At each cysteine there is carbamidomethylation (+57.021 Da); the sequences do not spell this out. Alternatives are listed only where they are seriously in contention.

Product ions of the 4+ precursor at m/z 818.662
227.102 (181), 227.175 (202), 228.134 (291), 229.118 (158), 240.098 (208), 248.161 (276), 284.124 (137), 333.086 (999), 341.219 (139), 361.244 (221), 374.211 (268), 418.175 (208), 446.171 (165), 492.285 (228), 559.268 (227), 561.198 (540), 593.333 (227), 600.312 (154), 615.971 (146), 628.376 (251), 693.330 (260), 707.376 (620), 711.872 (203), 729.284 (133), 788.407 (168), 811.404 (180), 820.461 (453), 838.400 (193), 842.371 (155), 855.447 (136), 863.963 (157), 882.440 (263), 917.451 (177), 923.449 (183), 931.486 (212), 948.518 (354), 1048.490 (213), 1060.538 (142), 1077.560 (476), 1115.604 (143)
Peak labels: y2 +TK 248.161, y3 +L 361.244, y4 +M 492.285, y5 +T 593.333, y6 +N 707.376, y7 +I 820.461, y8 +Q 948.518, y9 +E 1077.560, b3 +CGD 333.086, b4 +I 446.171, b5 +D 561.198, b7 +PA 729.284, b8 +I 842.371, b15^2 838.400, b15^3 559.268, b17^2 +LG 923.449, b17^3 615.971, b19^2 +YS 1048.490, y8-NH3 931.486, y9-NH3 1060.538, a4 418.175, int(II) 227.175, int(IN) 228.134, int(DI) 229.118, int(DPA) 284.124
Interpretation: CGDIDPAIIFHLHDALGYSVEQINTMLTK (prob. 0.99)
Chemical formula: C145H227N37O45S2
Share of listed intensity explained: 71%
Bonds covered: 16 of 28
Protein's organism: Aliivibrio salmonicida
Precursor neutral mass: 3270.619 Da
Residues the ladder does not order: C1-D3, P6-A7, I9-A15, L16-G17, Y18-S19, T28-K29

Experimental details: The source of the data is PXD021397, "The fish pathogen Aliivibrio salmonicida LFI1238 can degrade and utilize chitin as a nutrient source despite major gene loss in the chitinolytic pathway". Species of origin: Aliivibrio salmonicida LFI1238. Cultures in minimal medium with 1% beta-chitin harvested at mid-exponential phase; supernatant, pellet and chitin-bound fractions; BugBuster lysis, TCA precipitation, short SDS-gel cleanup, in-gel trypsin digestion, C18 ZipTip; label-free LC-MS/MS on Q Exactive. Conditions of this sample: strain: LFI1238; medium: minimal medium with 1% beta-chitin as sole carbon source; time: mid-exponential phase. Proteolysis was carried out with trypsin. Measured on Q Exactive (HCD).